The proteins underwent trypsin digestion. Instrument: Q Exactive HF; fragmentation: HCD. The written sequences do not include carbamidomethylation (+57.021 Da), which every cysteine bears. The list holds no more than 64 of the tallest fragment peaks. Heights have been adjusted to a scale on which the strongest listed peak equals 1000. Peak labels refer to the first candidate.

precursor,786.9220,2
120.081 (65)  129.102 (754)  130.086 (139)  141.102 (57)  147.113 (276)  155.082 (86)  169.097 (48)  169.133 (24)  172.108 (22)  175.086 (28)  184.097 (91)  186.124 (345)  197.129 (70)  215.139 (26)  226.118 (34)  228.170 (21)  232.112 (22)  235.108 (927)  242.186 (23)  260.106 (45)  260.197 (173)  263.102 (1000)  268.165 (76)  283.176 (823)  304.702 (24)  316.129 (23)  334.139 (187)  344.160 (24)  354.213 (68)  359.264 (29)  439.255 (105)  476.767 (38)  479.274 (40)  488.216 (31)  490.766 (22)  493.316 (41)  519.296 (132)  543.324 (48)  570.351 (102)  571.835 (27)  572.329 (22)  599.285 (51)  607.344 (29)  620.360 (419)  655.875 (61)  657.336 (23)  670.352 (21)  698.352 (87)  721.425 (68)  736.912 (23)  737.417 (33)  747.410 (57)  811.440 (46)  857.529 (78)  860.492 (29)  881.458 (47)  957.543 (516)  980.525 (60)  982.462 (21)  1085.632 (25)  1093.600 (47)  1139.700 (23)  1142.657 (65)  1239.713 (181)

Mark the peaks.
147.113  y(1)
260.197  y(2)
359.264  y(3)
519.296  y(4)
747.410  y(5)
860.492  y(6)
957.543  y(7)
479.274  y(7)++
1085.632  y(8)
543.324  y(8)++
1142.657  y(9)
571.835  y(9)++
1239.713  y(10)
620.360  y(10)++
655.875  y(11)++
263.102  b(2)
334.139  b(3)
488.216  b(5)
657.336  b(11)++
129.102  y(1)-H2O
130.086  y(1)-NH3
242.186  y(2)-H2O
316.129  b(3)-H2O
599.285  b(6)-NH3
235.108  a(2)
141.102  int. AP-CO
155.082  int. PG
169.097  int. AP
186.124  int. GK
226.118  int. APG
232.112  int. CV-CO
260.106  int. CV
283.176  int. PGK
354.213  int. APGK
439.255  int. PLK(+100.02)
493.316  int. PGKPL
698.352  int. PLK(+100.02)CV
721.425  int. PGKPLK(+100.02)
811.440  int. PLK(+100.02)CVI
120.081  Imm-F

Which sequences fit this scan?
DFAPGKPLK(+100.02)CVIK - 90%

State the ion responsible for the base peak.
Assignment for m/z 263.102: b(2), i.e. the first 2 residues (DF), charge 1+.

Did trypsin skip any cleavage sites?
No.

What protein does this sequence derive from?
Aconitate hydratase, mitochondrial (Aco2, Q99KI0), residues 731 to 743.

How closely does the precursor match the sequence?
Calculation gives m/z 786.9264, hence an error of -5.5 ppm.